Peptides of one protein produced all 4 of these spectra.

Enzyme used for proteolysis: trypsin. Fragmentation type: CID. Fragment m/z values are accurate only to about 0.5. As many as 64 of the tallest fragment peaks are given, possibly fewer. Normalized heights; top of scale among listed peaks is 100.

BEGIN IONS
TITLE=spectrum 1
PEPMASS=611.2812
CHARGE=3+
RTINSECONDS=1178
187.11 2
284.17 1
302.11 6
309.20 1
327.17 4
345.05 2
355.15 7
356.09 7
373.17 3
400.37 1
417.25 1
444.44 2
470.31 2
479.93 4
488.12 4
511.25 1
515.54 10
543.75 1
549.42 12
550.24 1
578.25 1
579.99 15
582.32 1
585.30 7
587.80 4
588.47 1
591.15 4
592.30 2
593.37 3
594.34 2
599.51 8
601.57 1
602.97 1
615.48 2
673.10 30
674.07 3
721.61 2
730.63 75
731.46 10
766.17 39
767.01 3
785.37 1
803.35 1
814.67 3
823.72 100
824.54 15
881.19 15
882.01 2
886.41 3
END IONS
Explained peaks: 187.11: b2, 302.11: b3, 355.15: b4-18, 373.17: b4, 479.93: y8^2+, 488.12: b5, 515.54: y9^2+, 549.42: y15^3+, 579.99: y10^2+, 585.30: b6-18, 587.80: y16^3+, 673.10: y12^2+, 730.63: y13^2+, 766.17: y14^2+, 823.72: y15^2+, 881.19: y16^2+
Call: ADDADDAEAATEEKPKR (confidence 99%)

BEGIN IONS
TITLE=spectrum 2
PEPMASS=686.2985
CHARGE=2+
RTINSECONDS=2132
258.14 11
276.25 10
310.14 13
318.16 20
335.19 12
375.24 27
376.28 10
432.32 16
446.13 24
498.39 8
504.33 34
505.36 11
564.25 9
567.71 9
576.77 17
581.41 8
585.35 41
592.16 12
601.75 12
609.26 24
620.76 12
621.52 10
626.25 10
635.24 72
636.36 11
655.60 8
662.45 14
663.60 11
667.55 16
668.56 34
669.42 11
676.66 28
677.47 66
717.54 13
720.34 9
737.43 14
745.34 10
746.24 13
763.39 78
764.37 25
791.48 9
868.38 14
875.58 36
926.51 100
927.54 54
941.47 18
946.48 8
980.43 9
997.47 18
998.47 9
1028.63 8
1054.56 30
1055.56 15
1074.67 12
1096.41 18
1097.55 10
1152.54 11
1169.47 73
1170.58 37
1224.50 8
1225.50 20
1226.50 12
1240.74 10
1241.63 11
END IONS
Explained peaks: 258.14: y2-18, 276.25: y2, 318.16: b3, 375.24: y3, 376.28: y3 M+1, 446.13: b4, 504.33: y4, 505.36: y4 M+1, 585.35: y9^2+, 592.16: b5-17, 609.26: b5, 620.76: y10^2+, 635.24: y5, 636.36: y5 M+1, 677.47: parent-18^2+, 720.34: b6-17, 737.43: b6, 745.34: y6-18, 763.39: y6, 764.37: y6 M+1, 868.38: b7, 926.51: y7, 927.54: y7 M+1, 980.43: b8-17, 997.47: b8, 998.47: b8 M+1, 1054.56: y8, 1055.56: y8 M+1, 1096.41: b9, 1097.55: b9 M+1, 1152.54: y9-17, 1169.47: y9, 1170.58: y9 M+1, 1225.50: b10, 1226.50: b10 M+1
Call: MADQYQMEVEK (confidence 99%)

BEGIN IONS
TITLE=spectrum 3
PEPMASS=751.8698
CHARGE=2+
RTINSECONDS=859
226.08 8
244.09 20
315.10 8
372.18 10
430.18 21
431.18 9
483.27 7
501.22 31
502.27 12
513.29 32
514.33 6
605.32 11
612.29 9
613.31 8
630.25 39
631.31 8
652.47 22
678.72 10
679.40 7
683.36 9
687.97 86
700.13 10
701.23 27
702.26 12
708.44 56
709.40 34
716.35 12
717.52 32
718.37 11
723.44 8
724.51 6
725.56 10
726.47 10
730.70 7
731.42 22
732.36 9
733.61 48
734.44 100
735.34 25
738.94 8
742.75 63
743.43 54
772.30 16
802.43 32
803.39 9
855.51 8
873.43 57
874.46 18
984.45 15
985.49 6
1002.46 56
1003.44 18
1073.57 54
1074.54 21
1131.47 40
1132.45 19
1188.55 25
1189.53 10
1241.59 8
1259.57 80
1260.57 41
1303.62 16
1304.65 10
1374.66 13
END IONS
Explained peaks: 226.08: y2-18, 244.09: y2, 315.10: b3, 372.18: y3, 430.18: b4, 431.18: b4 M+1, 501.22: b5 or y4, 612.29: b6-18 or y5-18, 630.25: b6 or y5, 652.47: y12^2+, 683.36: b7-18, 687.97: y13^2+, 701.23: b7, 702.26: b7 M+1, 731.42: y6, 732.36: y6 M+1, 742.75: parent-18^2+, 772.30: b8, 802.43: y7, 803.39: y7 M+1, 873.43: y8, 874.46: y8 M+1, 984.45: b10-18 or y9-18, 1002.46: y9, 1003.44: y9 M+1, 1073.57: y10, 1074.54: y10 M+1, 1131.47: b11, 1132.45: b11 M+1, 1188.55: y11, 1189.53: y11 M+1, 1241.59: b12-18, 1259.57: b12, 1260.57: b12 M+1, 1303.62: y12, 1304.65: y12 M+1, 1374.66: y13
Call: KADDAEAATEEKPK (confidence 99%)

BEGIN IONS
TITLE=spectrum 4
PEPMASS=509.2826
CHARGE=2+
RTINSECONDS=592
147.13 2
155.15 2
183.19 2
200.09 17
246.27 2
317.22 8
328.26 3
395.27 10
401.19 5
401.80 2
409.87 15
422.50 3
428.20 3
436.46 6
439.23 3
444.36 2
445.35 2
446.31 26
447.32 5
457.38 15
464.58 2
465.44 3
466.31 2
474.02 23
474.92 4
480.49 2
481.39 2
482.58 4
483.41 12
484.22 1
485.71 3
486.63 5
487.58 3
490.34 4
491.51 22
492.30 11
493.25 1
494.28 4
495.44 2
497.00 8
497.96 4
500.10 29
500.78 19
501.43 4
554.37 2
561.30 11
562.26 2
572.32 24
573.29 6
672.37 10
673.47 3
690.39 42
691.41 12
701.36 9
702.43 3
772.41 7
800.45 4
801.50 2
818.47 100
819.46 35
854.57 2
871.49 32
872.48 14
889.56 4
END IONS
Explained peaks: 147.13: y1, 200.09: b2, 317.22: y3, 328.26: b3, 409.87: y7^2+, 428.20: y4-18, 439.23: b4-18, 446.31: y4, 447.32: y4 M+1, 457.38: b4, 474.02: y8^2+, 561.30: y5, 562.26: y5 M+1, 572.32: b5, 573.29: b5 M+1, 672.37: y6-18, 673.47: y6-18 M+1, 690.39: y6, 691.41: y6 M+1, 701.36: b6, 702.43: b6 M+1, 772.41: b7, 800.45: y7-18, 818.47: y7, 819.46: y7 M+1, 871.49: b8, 872.48: b8 M+1
Call: AKKEDEAVK (confidence 99%)

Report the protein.
Trigger factor (tig, A0A1M6FL79, Butyrivibrio fibrisolvens).

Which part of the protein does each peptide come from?
AKKEDEAVK (285-293), MADQYQMEVEK (385-395), ADDADDAEAATEEKPKR (441-457), KADDAEAATEEKPK (464-477).

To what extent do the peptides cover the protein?
10% of the protein: 51 of 488 residues.